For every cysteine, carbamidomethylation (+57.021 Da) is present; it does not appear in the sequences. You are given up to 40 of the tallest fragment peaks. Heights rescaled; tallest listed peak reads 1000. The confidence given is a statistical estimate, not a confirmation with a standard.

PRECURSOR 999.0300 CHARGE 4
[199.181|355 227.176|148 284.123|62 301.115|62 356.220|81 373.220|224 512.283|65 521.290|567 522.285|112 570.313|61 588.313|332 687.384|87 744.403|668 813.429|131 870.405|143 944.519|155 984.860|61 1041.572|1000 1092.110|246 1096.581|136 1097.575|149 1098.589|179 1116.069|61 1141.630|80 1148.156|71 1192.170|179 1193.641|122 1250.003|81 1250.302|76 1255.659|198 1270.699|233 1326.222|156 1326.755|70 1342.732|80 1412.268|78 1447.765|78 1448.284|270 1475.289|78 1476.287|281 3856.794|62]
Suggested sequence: LIEVDKDWVPDAAGTSLYVRPVLIGN(+0.98)EPSLGVSQPTR, tentative, 55% / LIEVDKDWVPDAAGTSLYVRPVLIGNEPSLGVSQPTR at M+1, speculative, 30%
Organism: Homo sapiens
Assignments (first sequence):
a2 199.181
b2 227.176
int PDA 284.123
b3 356.220
y3 373.220
y10-H2O^2+ 512.283
y10^2+ 521.290
b5 570.313
y5 588.313
y6 687.384
y7 744.403
b7 813.429
y9 944.519
b27^3+ 984.860
y10 1041.572
y20^2+ 1092.110
b9 1098.589
y22^2+ 1192.170
b24^2+ 1326.222
b26^2+ 1412.268
y28^2+ 1448.284

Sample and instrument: Sample species: Homo sapiens. The digestion used trypsin. Fragmentation was carried out by HCD.